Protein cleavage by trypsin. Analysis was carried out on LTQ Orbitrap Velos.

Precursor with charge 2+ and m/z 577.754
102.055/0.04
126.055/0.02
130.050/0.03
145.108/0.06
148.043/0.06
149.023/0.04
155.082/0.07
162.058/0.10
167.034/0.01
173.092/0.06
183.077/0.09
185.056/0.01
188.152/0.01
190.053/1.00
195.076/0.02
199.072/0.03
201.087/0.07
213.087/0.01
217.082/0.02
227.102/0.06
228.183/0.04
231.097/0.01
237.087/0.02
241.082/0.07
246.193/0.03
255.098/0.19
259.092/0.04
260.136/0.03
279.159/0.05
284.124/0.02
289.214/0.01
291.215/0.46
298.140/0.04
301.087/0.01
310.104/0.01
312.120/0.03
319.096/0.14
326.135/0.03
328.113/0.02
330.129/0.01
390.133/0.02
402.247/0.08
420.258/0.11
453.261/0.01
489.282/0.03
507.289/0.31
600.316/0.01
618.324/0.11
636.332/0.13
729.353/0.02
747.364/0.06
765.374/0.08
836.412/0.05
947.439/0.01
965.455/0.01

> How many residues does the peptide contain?
The peptide has 8 residues.

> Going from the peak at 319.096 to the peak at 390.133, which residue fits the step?
A difference of 71.037 is observed; it matches alanine (A), residue mass 71.037.

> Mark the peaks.
291.22 [y1 +K[iTRAQ4plex]] | 420.26 [y2 +E] | 507.29 [y3 +S] | 636.33 [y4 +E] | 765.37 [y5 +E] | 836.41 [y6 +A] | 965.46 [y7 +E] | 190.05 [b1 +[Acetyl]-M[Oxidation]] | 319.10 [b2 +E] | 390.13 [b3 +A] | 402.25 [y2-H2O] | 489.28 [y3-H2O] | 618.32 [y4-H2O] | 747.36 [y5-H2O] | 947.44 [y7-H2O] | 255.10 [b2-CH4SO] | 301.09 [b2-H2O] | 326.14 [b3-CH4SO] | 162.06 [a1] | 173.09 [internal EA-CO] | 183.08 [internal EA-H2O] | 199.07 [internal ES-H2O] | 201.09 [internal EA] | 217.08 [internal ES] | 231.10 [internal EE-CO] | 241.08 [internal EE-H2O] | 259.09 [internal EE] | 312.12 [internal EAE-H2O] | 330.13 [internal EAE] | 102.06 [Imm-E] | 145.11 [whole tag]

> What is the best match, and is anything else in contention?
[Acetyl]-M[Oxidation]EAEESEK[iTRAQ4plex] (confidence 0.99)